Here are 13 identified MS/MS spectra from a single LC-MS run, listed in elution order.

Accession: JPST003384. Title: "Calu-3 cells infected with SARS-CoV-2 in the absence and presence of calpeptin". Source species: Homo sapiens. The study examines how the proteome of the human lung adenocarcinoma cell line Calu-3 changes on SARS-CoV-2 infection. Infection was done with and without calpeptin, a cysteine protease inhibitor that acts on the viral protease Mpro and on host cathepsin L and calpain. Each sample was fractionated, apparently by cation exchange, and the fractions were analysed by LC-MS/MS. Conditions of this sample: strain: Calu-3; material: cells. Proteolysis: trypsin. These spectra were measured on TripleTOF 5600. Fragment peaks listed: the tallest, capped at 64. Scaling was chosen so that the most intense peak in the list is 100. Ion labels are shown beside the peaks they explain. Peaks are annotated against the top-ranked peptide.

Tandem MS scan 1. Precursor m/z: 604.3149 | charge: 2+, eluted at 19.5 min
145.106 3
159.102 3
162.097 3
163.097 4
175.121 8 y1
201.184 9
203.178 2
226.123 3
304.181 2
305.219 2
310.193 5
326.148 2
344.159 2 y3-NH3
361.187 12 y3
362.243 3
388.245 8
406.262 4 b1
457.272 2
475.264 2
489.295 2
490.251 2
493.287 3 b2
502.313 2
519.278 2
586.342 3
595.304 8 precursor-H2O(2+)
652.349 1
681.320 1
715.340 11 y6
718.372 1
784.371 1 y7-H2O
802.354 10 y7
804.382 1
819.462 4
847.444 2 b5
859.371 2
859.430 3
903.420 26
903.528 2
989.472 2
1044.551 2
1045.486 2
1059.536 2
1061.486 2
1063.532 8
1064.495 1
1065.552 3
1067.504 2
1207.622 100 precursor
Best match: (+304.21)-TSPQEGER (fairly high, 95%)
Modifications: an iTRAQ 8-plex tag on the N-terminus; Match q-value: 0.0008; Protein match: DNA-dependent protein kinase catalytic subunit (PRKDC, P78527); Order taken from the database: P3-E5, G6-E7

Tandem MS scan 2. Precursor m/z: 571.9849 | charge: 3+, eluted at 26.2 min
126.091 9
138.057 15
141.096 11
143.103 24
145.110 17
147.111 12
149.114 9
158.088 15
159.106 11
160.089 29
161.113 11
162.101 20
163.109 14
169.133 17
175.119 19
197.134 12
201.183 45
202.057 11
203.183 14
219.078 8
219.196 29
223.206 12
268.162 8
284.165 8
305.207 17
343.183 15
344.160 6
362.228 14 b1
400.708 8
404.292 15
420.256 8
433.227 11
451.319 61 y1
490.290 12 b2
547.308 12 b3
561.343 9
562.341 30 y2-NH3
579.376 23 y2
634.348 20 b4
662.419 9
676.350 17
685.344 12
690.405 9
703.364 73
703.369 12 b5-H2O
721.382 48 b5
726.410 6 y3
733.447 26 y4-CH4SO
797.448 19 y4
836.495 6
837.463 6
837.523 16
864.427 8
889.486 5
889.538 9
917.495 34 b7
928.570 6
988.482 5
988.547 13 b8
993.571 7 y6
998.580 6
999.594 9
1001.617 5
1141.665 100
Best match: (+304.21)-GQGSSPVAM(+15.99)QK(+304.21) (high, 99%)
Modifications: an iTRAQ 8-plex tag on the N-terminus, oxidation on M9 and an iTRAQ 8-plex tag on K11; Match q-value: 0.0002; Protein match: Vinculin (VCL, P18206); Order taken from the database: P6-V7

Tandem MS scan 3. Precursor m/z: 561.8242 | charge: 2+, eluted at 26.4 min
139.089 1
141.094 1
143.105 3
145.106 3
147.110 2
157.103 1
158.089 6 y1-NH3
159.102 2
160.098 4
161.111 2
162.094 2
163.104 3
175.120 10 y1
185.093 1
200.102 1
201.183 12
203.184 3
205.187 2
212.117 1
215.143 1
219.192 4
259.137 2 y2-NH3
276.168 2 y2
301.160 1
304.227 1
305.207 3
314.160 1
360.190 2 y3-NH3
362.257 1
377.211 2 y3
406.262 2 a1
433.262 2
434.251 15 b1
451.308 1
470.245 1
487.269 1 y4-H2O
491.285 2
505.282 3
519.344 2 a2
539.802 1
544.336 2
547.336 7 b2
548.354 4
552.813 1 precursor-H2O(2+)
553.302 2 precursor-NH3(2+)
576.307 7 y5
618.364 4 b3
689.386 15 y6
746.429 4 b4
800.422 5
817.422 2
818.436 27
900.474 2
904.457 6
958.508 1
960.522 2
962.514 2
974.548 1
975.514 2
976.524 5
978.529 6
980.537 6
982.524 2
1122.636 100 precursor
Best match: (+304.21)-ELAQTTR (high, 99%)
Modifications: an iTRAQ 8-plex tag on the N-terminus; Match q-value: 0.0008; Protein match: T-complex protein 1 subunit theta (CCT8, P50990); Order taken from the database: none

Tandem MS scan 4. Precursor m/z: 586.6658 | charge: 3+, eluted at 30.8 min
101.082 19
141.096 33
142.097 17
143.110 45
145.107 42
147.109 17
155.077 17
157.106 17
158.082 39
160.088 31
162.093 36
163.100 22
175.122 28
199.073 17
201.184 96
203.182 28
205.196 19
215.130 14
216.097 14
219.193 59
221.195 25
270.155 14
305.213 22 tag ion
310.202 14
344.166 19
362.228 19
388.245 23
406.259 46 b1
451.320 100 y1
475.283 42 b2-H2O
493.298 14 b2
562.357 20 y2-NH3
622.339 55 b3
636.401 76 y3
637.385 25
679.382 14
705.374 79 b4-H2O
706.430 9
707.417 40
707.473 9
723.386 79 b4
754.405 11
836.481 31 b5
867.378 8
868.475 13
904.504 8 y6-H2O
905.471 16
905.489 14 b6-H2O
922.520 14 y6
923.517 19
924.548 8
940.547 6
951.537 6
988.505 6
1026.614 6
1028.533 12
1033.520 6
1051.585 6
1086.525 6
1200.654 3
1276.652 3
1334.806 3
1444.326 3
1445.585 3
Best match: (+304.21)-TSETLSQAGQK(+304.21) (high, 99%)
Modifications: an iTRAQ 8-plex tag on the N-terminus and an iTRAQ 8-plex tag on K11; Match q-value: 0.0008; Protein match: Tumor protein D52 (TPD52, P55327); Order taken from the database: S6-A8, G9-Q10

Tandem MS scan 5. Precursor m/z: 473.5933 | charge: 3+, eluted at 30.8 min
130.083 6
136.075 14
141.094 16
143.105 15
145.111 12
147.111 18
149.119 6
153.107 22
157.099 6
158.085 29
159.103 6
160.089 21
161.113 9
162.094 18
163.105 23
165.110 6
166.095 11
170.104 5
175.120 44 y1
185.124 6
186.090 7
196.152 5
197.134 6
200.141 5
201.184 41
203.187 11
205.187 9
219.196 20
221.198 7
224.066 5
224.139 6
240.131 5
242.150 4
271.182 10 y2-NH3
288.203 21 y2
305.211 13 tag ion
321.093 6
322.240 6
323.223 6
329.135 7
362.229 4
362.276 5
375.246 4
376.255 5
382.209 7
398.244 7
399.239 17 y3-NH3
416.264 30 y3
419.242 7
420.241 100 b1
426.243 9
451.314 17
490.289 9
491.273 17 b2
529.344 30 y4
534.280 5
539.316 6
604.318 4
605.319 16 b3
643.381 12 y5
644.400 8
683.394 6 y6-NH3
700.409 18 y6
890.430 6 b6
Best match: (+304.21)-DANNGNLQLR (high, 99%)
Modifications: an iTRAQ 8-plex tag on the N-terminus; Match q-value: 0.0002; Protein match: Lupus La protein (SSB, P05455); Order taken from the database: none

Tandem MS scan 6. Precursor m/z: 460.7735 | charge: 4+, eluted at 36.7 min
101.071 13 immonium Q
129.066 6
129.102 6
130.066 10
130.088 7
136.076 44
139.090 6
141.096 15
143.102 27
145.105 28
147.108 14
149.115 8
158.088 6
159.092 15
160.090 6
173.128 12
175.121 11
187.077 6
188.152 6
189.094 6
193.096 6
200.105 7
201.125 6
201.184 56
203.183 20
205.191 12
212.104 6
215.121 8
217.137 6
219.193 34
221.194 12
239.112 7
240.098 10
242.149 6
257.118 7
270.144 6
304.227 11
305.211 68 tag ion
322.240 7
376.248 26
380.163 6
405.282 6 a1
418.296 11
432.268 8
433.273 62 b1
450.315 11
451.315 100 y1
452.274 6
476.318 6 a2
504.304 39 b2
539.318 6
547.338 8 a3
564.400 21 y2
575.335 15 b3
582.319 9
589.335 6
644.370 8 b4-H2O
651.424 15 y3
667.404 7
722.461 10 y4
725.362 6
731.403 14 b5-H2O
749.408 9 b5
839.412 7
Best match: (+304.21)-QAASSLQQASLK(+304.21) (high, 99%)
Modifications: an iTRAQ 8-plex tag on the N-terminus and an iTRAQ 8-plex tag on K12; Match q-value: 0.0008; Protein match: Stress-70 protein, mitochondrial (HSPA9, P38646); Order taken from the database: L6-Q8

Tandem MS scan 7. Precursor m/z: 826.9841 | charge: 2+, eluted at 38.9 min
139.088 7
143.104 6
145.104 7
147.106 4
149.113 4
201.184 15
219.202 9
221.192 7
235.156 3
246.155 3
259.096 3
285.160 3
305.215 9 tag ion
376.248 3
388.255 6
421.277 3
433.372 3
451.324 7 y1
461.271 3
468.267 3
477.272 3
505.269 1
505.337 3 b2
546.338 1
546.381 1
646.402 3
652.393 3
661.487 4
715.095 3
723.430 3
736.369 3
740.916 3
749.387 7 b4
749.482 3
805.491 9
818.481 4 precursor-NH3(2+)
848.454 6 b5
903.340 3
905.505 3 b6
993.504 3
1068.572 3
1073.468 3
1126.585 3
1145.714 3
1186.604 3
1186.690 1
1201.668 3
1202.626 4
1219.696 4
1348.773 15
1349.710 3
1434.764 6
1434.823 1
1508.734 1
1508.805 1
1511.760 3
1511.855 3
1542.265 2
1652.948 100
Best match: (+304.21)-TVEDVGSPLK(+304.21) (fairly high, 90%)
Modifications: an iTRAQ 8-plex tag on the N-terminus and an iTRAQ 8-plex tag on K10; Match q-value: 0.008; Protein match: Integrin alpha-3 (ITGA3, P26006); Order taken from the database: T1-V2, E3-D4, S7-L9

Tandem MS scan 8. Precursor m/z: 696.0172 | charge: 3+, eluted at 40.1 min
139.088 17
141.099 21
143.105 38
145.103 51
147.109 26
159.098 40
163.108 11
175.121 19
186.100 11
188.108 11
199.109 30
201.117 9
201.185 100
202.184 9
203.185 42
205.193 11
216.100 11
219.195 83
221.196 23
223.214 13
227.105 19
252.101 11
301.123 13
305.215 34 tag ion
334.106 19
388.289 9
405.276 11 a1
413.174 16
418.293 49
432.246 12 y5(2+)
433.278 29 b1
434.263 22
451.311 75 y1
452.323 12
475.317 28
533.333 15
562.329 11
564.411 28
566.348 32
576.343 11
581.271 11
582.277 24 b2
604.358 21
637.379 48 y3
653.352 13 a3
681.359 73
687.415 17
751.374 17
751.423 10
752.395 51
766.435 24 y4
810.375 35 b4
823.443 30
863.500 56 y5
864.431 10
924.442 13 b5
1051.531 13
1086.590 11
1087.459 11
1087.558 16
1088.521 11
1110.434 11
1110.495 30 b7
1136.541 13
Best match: (+304.21)-QC(+45.99)VENADLPEGEK(+304.21) (high, 99%)
Modifications: an iTRAQ 8-plex tag on the N-terminus, methylthio (MMTS) blocking on C2 and an iTRAQ 8-plex tag on K13; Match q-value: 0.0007; Protein match: 26S proteasome non-ATPase regulatory subunit 1 (PSMD1, Q99460); Order taken from the database: V3-E4, A6-D7, G11-E12

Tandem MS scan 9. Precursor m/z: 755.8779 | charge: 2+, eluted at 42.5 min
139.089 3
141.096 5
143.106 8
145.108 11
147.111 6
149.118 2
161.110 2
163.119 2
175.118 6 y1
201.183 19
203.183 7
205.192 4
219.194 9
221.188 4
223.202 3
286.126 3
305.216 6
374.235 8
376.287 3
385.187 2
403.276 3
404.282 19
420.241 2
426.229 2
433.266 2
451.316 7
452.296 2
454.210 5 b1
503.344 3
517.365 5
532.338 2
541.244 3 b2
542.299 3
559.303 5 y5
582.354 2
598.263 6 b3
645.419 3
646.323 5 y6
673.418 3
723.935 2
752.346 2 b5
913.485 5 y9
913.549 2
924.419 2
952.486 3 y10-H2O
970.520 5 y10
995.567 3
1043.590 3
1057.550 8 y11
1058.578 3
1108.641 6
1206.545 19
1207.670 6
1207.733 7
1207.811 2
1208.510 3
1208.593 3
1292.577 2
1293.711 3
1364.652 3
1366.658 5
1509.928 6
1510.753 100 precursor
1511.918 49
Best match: (+304.21)-C(+45.99)SGPGLSPGMVR (fairly high, 90%)
Modifications: an iTRAQ 8-plex tag on the N-terminus and methylthio (MMTS) blocking on C1; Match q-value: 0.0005; Protein match: Filamin-A (FLNA, P21333); Order taken from the database: P4-G5, P8-V11

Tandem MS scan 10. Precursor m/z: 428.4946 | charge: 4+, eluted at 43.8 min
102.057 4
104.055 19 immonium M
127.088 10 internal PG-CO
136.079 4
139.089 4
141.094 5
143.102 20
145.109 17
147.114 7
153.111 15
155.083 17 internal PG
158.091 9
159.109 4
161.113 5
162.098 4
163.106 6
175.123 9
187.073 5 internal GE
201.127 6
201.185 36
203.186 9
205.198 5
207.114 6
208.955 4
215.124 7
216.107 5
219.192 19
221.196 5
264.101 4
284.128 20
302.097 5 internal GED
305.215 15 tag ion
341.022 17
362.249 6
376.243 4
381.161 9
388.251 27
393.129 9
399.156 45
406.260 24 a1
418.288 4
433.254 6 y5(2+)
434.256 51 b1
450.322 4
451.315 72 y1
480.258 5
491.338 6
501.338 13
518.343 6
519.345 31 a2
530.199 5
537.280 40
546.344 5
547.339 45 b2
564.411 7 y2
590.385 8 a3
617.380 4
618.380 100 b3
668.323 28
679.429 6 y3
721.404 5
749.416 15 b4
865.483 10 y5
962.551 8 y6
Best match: (+304.21)-ELAMPGEDLK(+304.21) (high, 99%)
Modifications: an iTRAQ 8-plex tag on the N-terminus and an iTRAQ 8-plex tag on K10; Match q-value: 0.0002; Protein match: Elongation factor Tu, mitochondrial (TUFM, P49411); Order taken from the database: G6-E7

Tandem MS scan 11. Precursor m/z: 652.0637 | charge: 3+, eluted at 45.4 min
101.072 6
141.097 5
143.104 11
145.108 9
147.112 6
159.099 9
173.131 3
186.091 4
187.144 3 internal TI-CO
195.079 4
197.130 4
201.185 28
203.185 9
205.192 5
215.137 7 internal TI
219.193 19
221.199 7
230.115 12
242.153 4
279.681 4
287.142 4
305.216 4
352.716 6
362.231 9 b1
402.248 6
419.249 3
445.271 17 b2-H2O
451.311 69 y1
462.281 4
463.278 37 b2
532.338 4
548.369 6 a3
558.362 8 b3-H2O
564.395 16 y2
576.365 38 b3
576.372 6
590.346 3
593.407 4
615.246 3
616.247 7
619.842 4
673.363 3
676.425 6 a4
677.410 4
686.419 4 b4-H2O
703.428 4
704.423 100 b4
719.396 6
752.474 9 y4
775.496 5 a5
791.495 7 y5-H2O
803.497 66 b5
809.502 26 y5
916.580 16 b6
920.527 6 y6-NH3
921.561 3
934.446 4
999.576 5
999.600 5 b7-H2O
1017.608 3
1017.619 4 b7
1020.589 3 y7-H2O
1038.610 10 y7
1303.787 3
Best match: (+304.21)-GTIQVITQGTSLK(+304.21) (high, 99%)
Modifications: an iTRAQ 8-plex tag on the N-terminus and an iTRAQ 8-plex tag on K13; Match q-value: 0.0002; Protein match: D-3-phosphoglycerate dehydrogenase (PHGDH, O43175); Order taken from the database: T10-S11

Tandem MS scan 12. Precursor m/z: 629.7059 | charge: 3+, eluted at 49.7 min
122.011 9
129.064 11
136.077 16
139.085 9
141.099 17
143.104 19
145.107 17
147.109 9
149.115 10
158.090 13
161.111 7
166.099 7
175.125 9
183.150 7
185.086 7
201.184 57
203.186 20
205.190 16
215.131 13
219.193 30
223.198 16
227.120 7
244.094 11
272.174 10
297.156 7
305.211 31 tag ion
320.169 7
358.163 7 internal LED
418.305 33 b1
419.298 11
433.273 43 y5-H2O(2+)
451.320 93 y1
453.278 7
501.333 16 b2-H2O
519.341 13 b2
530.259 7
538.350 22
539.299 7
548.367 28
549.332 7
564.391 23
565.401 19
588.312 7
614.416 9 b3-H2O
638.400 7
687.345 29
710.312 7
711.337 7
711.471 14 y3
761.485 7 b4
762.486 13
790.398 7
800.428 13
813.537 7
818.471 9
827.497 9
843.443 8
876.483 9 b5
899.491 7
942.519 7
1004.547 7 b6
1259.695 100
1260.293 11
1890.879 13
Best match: (+304.21)-LTLEDQATFIK(+304.21) (high, 99%)
Modifications: an iTRAQ 8-plex tag on the N-terminus and an iTRAQ 8-plex tag on K11; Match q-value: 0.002; Protein match: Dystroglycan 1 (DAG1, Q14118); Order taken from the database: L3-E4, A7-T8, F9-I10

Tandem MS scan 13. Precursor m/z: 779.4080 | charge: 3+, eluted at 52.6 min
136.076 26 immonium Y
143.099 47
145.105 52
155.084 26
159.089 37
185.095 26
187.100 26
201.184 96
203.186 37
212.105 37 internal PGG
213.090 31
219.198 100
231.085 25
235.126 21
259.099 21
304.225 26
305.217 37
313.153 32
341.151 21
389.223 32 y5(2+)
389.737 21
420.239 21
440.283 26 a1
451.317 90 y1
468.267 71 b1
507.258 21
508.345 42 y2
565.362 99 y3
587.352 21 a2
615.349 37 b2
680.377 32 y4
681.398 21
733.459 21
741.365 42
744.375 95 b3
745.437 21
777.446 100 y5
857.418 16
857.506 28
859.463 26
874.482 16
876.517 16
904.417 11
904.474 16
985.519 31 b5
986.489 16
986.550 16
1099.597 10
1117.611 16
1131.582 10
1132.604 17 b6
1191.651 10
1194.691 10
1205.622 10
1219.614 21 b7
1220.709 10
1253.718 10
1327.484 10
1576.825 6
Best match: (+304.21)-YFEIQFSPGGEPDGGK(+304.21) (high, 99%)
Modifications: an iTRAQ 8-plex tag on the N-terminus and an iTRAQ 8-plex tag on K16; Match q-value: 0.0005; Protein match: Unconventional myosin-Ie (MYO1E, Q12965); Order taken from the database: I4-Q5, P8-E11